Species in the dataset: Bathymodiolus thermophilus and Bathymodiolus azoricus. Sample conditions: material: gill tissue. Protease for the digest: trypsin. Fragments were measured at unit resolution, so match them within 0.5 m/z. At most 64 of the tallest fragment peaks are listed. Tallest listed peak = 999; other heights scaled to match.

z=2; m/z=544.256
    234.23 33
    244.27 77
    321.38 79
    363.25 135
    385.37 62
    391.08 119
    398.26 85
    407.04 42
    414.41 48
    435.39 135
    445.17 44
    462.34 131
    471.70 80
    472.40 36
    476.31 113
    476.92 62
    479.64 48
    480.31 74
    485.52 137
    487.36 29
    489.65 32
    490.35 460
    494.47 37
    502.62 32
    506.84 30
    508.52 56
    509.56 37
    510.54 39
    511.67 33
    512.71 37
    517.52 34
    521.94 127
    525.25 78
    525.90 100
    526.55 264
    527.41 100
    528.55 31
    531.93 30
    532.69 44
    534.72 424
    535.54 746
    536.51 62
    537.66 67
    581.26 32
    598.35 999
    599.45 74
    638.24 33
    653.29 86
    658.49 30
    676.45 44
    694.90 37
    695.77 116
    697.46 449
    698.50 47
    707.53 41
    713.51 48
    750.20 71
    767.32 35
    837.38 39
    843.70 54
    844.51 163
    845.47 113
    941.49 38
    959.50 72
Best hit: AGDFVYNSSK
Confidence: near certain
Formula: C48H70N12O17; Intensity explained: 57%; Cleavages seen: 7 of 9; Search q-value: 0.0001; Observed mass: 1086.497 Da
Assigned peaks:
mz,ion
234.23,y2
244.27,b3
321.38,y3
363.25,a4
391.08,b4
435.39,y4
462.34,a5
472.40,b5-H2O
490.35,b5
535.54,precursor-H2O++
598.35,y5
599.45,y5 isotope
653.29,b6
697.46,y6
698.50,y6 isotope
767.32,b7
837.38,b8-NH3
844.51,y7
845.47,y7 isotope
959.50,y8